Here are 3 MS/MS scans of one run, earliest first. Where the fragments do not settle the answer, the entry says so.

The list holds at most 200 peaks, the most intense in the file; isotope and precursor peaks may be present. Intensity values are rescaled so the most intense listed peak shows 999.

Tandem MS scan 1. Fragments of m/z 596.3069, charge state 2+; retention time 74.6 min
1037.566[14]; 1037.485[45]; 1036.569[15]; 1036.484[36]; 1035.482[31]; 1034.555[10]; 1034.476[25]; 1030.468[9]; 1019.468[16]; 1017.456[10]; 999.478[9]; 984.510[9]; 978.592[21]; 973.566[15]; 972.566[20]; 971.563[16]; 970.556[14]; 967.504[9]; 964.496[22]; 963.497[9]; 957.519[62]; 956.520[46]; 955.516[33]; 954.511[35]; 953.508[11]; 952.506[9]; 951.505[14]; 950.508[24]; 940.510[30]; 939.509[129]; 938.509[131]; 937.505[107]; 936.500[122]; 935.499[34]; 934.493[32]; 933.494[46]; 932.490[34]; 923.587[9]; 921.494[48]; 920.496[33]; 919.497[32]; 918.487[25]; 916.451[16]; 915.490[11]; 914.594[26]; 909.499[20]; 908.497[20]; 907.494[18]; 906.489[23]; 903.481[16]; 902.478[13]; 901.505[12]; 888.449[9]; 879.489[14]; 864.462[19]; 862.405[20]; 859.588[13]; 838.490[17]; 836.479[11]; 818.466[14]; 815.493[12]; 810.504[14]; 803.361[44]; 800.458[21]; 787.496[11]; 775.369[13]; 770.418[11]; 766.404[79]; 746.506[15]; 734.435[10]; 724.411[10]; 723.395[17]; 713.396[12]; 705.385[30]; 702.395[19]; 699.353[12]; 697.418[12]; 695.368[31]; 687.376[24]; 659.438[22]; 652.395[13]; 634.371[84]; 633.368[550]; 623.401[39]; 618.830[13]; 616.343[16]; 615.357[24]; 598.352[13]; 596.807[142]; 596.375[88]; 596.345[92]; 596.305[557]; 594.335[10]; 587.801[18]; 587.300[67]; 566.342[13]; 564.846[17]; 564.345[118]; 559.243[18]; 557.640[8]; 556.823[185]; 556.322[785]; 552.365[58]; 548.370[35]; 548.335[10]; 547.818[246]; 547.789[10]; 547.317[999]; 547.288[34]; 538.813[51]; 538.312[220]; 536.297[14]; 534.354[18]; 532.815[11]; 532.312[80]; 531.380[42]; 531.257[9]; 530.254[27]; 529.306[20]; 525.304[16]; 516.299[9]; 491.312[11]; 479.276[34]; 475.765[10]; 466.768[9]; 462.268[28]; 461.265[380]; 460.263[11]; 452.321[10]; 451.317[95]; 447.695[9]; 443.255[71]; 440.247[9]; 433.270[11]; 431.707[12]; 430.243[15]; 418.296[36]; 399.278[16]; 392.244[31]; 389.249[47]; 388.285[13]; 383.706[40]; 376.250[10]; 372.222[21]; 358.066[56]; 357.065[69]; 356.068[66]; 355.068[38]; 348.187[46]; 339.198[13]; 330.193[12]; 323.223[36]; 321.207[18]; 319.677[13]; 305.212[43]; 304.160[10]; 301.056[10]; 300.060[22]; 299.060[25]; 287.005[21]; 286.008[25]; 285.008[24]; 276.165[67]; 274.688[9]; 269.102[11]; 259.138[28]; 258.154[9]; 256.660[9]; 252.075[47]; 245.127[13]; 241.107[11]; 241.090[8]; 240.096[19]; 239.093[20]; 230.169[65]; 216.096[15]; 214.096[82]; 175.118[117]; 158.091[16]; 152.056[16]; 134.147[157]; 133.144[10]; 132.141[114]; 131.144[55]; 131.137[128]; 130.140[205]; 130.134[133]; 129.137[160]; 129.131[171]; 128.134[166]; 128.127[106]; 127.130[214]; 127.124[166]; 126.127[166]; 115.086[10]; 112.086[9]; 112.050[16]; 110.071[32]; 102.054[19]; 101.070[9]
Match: [TMTpro]-SS[Phospho]PFLTR (confident, 98%)
Formula: C44[13C]7H84N11[15N]2O17P
Theoretical neutral mass: 1190.6021 Da
Stretches of unproven order: P3-F4
Interpreted peaks: 112.086 [immonium R-NH3], 126.127 [reporter ion], 127.124 [reporter ion], 127.130 [reporter ion], 128.127 [reporter ion], 128.134 [reporter ion], 129.131 [reporter ion], 129.137 [reporter ion], 130.134 [reporter ion], 130.140 [reporter ion], 131.137 [reporter ion], 131.144 [reporter ion], 132.141 [reporter ion], 133.144 [reporter ion], 134.147 [reporter ion], 158.091 [y1-NH3], 175.118 [y1], 258.154 [y2-H2O], 259.138 [y2-NH3], 276.165 [y2], 305.212 [tag ion], 372.222 [y3-NH3], 389.249 [y3], 392.244 [b1], 461.265 [b2-H3PO4], 462.268 [b2-H3PO4 13C], 547.317 [p-H3PO4²⁺], 547.818 [p-H3PO4²⁺ 13C], 559.243 [b2], 587.300 [p-H2O²⁺], 587.801 [p-H2O²⁺ 13C], 596.305 [p²⁺], 596.807 [p²⁺ 13C], 615.357 [y5-H2O], 616.343 [y5-NH3], 633.368 [y5], 634.371 [y5 13C], 702.395 [y6-H3PO4], 705.385 [b4-H3PO4], 775.369 [a4], 803.361 [b4], 818.466 [b5-H3PO4], 888.449 [a5], 916.451 [b5], 999.478 [b6-H2O]

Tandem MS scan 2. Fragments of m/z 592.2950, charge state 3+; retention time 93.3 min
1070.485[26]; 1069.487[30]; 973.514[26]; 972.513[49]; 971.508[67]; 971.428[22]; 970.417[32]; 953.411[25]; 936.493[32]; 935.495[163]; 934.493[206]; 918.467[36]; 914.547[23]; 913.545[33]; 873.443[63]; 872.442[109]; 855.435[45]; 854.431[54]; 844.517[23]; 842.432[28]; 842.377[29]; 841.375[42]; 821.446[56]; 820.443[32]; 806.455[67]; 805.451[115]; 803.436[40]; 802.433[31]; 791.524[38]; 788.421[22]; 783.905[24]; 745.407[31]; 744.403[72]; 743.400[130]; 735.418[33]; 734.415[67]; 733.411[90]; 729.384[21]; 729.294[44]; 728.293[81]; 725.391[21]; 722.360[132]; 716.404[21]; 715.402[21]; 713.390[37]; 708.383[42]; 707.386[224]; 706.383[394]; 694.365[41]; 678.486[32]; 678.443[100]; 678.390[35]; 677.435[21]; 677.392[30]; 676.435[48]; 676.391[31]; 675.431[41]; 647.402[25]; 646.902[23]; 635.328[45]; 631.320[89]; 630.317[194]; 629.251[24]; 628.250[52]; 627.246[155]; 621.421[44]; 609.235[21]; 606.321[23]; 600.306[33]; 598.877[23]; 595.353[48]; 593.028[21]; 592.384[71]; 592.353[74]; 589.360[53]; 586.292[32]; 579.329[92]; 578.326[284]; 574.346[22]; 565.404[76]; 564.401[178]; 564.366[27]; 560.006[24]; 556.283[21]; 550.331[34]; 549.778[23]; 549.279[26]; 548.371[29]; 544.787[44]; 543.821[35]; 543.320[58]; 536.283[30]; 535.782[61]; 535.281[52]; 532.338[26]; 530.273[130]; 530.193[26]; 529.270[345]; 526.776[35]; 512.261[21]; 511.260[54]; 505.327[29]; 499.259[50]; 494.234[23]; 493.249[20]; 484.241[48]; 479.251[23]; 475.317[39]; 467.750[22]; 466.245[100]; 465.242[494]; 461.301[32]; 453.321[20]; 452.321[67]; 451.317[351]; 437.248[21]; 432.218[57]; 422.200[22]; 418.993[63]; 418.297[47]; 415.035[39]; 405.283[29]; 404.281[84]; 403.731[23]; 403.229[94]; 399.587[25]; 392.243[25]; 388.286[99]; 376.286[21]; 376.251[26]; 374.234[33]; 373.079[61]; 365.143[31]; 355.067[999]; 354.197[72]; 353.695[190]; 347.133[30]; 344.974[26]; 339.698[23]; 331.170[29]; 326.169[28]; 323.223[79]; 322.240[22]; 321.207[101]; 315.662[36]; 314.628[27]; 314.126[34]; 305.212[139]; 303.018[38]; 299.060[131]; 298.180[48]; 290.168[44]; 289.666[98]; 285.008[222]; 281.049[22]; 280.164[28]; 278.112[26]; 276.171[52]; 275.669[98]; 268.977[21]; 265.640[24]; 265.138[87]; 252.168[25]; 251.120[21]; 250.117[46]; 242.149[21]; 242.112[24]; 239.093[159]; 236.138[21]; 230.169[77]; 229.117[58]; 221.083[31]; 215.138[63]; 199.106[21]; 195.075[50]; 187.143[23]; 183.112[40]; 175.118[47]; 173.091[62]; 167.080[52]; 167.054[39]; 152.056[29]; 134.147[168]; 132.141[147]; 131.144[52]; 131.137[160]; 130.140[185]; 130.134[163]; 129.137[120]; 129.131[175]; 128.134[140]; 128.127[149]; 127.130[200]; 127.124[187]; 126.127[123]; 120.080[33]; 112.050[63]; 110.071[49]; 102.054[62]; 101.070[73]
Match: [TMTpro]-C[Carbamidomethyl]IQVEITPTSS[Phospho]R (tentative, 50%) or [TMTpro]-C[Carbamidomethyl]IQVEITPTS[Phospho]SR (tentative, 40%) or [TMTpro]-C[Carbamidomethyl]IQVEITPT[Phospho]SSR (doubtful, 10%)
Interpreted peaks (first sequence): 101.070 [immonium Q], 102.054 [immonium E], 126.127 [reporter ion], 127.124 [reporter ion], 127.130 [reporter ion], 128.127 [reporter ion], 128.134 [reporter ion], 129.131 [reporter ion], 129.137 [reporter ion], 130.134 [reporter ion], 130.140 [reporter ion], 131.137 [reporter ion], 131.144 [reporter ion], 132.141 [reporter ion], 134.147 [reporter ion], 175.118 [y1], 265.138 [y5-H3PO4²⁺], 265.640 [y5-H3PO4²⁺ 13C], 305.212 [tag ion], 314.126 [y5²⁺], 314.628 [y5²⁺ 13C], 315.662 [y6-H3PO4²⁺], 331.170 [y3-H3PO4], 432.218 [y4-H3PO4], 437.248 [a1], 465.242 [b1], 466.245 [b1 13C], 529.270 [y5-H3PO4], 530.193 [y4], 530.273 [y5-H3PO4 13C], 550.331 [a2], 578.326 [b2], 579.329 [b2 13C], 586.292 [p-H2O³⁺], 609.235 [y5-H2O], 627.246 [y5], 628.250 [y5 13C], 629.251 [y5 13C2], 630.317 [y6-H3PO4], 631.320 [y6-H3PO4 13C], 678.390 [a3], 706.383 [b3], 707.386 [b3 13C], 708.383 [b3 13C2], 728.293 [y6], 729.294 [y6 13C], 743.400 [y7-H3PO4], 744.403 [y7-H3PO4 13C], 745.407 [y7-H3PO4 13C2], 788.421 [b4-NH3], 805.451 [b4], 806.455 [b4 13C], 841.375 [y7], 842.377 [y7 13C], 872.442 [y8-H3PO4], 873.443 [y8-H3PO4 13C], 934.493 [b5], 935.495 [b5 13C], 936.493 [b5 13C2], 970.417 [y8], 971.428 [y8 13C], 971.508 [y9-H3PO4], 972.513 [y9-H3PO4 13C], 973.514 [y9-H3PO4 13C2], 1069.487 [y9], 1070.485 [y9 13C]

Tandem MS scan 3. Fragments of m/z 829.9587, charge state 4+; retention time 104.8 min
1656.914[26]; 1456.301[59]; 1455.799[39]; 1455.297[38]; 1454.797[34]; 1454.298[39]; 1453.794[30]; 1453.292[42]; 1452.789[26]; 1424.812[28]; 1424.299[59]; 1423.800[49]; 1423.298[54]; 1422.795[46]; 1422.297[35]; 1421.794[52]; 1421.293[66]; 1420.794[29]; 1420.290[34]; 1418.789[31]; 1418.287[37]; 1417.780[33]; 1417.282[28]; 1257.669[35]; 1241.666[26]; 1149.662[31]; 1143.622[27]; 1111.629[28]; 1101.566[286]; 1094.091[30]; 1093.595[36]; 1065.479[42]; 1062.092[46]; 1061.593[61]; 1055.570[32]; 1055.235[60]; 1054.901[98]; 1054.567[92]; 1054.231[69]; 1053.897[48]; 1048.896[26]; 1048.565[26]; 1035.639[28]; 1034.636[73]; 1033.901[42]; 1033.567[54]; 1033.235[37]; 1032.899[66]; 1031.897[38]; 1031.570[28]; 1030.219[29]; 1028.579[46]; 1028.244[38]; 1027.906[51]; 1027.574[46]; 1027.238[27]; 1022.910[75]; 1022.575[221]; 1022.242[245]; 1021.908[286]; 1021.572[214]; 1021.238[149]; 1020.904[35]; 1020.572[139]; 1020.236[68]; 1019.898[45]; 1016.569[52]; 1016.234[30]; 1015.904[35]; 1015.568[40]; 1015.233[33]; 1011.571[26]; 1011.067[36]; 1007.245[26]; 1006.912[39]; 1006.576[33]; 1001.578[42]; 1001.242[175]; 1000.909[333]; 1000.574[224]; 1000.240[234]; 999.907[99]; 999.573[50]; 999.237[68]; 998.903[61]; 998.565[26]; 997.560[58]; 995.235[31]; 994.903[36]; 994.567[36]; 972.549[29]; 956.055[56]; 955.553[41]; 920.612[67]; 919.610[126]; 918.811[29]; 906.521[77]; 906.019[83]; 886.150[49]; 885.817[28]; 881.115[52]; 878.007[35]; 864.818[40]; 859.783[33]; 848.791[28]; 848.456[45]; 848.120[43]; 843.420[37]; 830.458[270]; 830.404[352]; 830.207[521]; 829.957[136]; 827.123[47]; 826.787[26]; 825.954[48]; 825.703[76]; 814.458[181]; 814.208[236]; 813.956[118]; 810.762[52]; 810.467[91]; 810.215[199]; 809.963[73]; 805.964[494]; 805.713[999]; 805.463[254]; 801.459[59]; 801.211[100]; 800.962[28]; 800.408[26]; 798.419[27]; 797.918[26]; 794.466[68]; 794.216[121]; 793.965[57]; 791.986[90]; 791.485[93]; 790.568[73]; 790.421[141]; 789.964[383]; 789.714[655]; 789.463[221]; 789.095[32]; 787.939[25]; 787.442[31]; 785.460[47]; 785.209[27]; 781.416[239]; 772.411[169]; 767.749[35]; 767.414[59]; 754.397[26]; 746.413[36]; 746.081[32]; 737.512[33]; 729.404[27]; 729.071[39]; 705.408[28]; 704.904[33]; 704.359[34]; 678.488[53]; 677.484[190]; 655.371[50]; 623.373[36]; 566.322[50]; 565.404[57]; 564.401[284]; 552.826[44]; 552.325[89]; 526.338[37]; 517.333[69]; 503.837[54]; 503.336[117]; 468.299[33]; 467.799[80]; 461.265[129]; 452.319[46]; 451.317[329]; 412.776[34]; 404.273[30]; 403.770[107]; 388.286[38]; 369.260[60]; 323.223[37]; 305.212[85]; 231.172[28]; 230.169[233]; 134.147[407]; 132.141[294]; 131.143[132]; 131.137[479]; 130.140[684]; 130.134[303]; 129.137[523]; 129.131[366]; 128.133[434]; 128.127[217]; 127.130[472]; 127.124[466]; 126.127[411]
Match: [TMTpro]-K[TMTpro]S[Phospho]QVM[Oxidation]EVGGDK[TMTpro]DDEIILK[TMTpro] (confident, 98%)
Formula: C117[13C]28H247N26[15N]8O47PS
Theoretical neutral mass: 3315.8143 Da
Stretches of unproven order: S2-V4, M5-E6, G8-D10
Interpreted peaks: 126.127 [reporter ion], 127.124 [reporter ion], 127.130 [reporter ion], 128.127 [reporter ion], 128.133 [reporter ion], 129.131 [reporter ion], 129.137 [reporter ion], 130.134 [reporter ion], 130.140 [reporter ion], 131.137 [reporter ion], 131.143 [reporter ion], 132.141 [reporter ion], 134.147 [reporter ion], 305.212 [tag ion], 369.260 [b1²⁺], 403.770 [b2-H3PO4²⁺], 404.273 [b2-H3PO4²⁺ 13C], 451.317 [y1], 452.319 [y1 13C], 467.799 [b3-H3PO4²⁺], 468.299 [b3-H3PO4²⁺ 13C], 517.333 [b4-H3PO4²⁺], 564.401 [y2], 565.404 [y2 13C], 566.322 [b4²⁺], 655.371 [b6-H3PO4²⁺], 677.484 [y3], 678.488 [y3 13C], 704.359 [b6²⁺], 704.904 [b7-H3PO4²⁺], 705.408 [b7-H3PO4²⁺ 13C], 737.512 [b1], 790.568 [y4], 791.485 [y8²⁺], 791.986 [y8²⁺ 13C], 805.463 [p-H3PO4⁴⁺], 813.956 [p-CH4SO⁴⁺], 814.208 [p-CH4SO⁴⁺ 13C], 814.458 [p-CH4SO⁴⁺ 13C2], 825.703 [p-NH3⁴⁺], 825.954 [p-NH3⁴⁺ 13C], 829.957 [p⁴⁺], 830.207 [p⁴⁺ 13C], 830.458 [p⁴⁺ 13C2], 906.019 [y11²⁺], 906.521 [y11²⁺ 13C], 919.610 [y5], 920.612 [y5 13C], 955.553 [y12²⁺], 956.055 [y12²⁺ 13C], 1011.067 [y13-H2O²⁺], 1011.571 [y13-H2O²⁺ 13C], 1034.636 [y6], 1035.639 [y6 13C], 1061.593 [y14-CH4SO²⁺], 1062.092 [y14-CH4SO²⁺ 13C], 1093.595 [y14²⁺], 1094.091 [y14²⁺ 13C], 1149.662 [y7], 1241.666 [y17-H3PO4²⁺]

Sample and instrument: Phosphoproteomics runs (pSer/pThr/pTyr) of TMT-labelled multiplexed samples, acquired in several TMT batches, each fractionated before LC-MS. TMT-labelled peptides enriched for phosphopeptides (pS/pT/pY), fractionated, analysed by LC-MS with a 180 min gradient. Sample details: fraction: 1. The proteins were cleaved with trypsin. Fragmentation technique: HCD.